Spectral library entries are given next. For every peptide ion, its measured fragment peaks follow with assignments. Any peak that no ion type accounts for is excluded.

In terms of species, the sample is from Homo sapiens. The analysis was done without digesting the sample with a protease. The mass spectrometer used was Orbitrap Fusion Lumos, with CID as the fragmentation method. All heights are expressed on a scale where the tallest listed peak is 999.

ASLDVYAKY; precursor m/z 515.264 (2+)
182.08 370 y1
254.15 157 b3-18
310.18 163 y2
363.20 124 y3-18
381.21 123 y3
468.25 148 b5-18
486.26 283 b5
544.28 450 y4
631.31 171 b6-18
643.35 155 y5
702.35 149 b7-18
720.36 273 b7
758.38 368 y6
848.45 999 b8
871.46 239 y7
Chance of being right: 99%

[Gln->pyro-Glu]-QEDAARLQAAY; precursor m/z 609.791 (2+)
182.08 142 y1
253.12 183 y2
324.16 204 y3
483.74 650 b9^2
498.18 115 b5
519.26 999 b10^2
654.28 118 b6
721.40 139 y6
767.37 147 b7
895.43 625 b8
966.47 435 b9
1037.50 806 b10
Chance of being right: 99%